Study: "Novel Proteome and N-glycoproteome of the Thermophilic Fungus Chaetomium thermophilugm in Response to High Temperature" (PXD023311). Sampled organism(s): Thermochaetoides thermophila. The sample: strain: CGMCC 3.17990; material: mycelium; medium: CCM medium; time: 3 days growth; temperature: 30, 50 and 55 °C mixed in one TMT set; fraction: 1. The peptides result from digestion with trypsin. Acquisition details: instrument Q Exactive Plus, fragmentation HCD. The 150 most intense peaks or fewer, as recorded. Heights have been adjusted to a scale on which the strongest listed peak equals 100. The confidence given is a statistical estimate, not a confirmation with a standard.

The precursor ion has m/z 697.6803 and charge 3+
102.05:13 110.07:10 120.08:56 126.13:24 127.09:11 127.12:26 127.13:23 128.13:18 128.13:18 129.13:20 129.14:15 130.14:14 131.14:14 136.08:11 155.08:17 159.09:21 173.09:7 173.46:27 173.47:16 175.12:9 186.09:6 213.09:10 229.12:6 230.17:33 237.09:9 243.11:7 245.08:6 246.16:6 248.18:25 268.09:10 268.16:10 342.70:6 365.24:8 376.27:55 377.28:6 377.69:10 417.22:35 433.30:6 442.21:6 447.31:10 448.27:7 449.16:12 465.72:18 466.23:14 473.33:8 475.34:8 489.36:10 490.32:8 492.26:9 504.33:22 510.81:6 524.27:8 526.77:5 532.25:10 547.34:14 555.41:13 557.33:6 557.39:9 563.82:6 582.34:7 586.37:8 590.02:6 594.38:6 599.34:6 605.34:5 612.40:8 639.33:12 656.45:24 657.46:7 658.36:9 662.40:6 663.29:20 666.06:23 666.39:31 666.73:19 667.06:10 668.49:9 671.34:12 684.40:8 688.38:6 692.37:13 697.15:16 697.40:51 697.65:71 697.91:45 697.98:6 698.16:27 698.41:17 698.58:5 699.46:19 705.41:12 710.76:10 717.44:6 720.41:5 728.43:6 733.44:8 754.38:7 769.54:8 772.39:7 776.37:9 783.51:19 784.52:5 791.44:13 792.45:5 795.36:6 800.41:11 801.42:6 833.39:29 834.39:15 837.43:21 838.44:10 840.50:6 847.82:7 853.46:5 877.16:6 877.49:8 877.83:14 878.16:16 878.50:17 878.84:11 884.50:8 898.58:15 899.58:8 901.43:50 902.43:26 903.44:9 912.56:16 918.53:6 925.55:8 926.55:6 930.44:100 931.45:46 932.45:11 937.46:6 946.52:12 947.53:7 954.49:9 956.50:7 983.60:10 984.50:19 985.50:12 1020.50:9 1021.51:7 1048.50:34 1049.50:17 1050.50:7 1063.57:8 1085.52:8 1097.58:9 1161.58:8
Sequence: (+229.16)-M(+15.99)FFTEFLPGLMDGQGR
P(correct): 99%
Modified residues: a TMT 6/10/11-plex tag on the N-terminus and oxidation on M1; Theoretical neutral mass: 2090.0168 Da; Share of listed intensity explained: 41%; Species: Chaetomium thermophilum; Observed mass: 2090.019 Da; Stretches of unproven order: M1-F2, G13-G15
Ion assignments: 930.44 y9 | 120.08 immonium F | 901.43 b5 | 931.45 y9 isotope | 417.22 y4 | 1048.50 b6 | 230.17 intact tag | 833.39 y8 | 127.12 tag reporter | 902.43 b5 isotope | 126.13 tag reporter | 127.13 tag reporter | 837.43 b5-CH4SO | 663.29 y6 | 129.13 tag reporter | 984.50 b6-CH4SO | 128.13 tag reporter | 128.13 tag reporter | 465.72 y9^2+ | 1049.50 b6 isotope | 129.14 tag reporter | 834.39 y8 isotope | 466.23 y9^2+ isotope | 130.14 tag reporter | 131.14 tag reporter | 102.05 immonium E | 985.50 b6-CH4SO isotope | 671.34 b3 | 932.45 y9 2nd isotope | 838.44 b5-CH4SO isotope | 268.16 int LPG | 532.25 y5 | 175.12 y1 | 903.44 b5 2nd isotope | 1020.50 a6 | 776.37 y7 | 1097.58 b7-CH4SO | 524.27 b2 | 1161.58 b7 | 1050.50 b6 2nd isotope | 243.11 int GQG | 754.38 b4-H2O | 1021.51 a6 isotope | 772.39 b4
Probably mixed in: (+229.16)-TILVIEPDSLANMVTNMNVQK(+229.16)/4 at m/z 697.89, with 376.27 y1 | 504.33 y2 | 557.39 b3 | 656.45 b4 | 769.54 b5 | 898.58 b6 | 1063.57 y7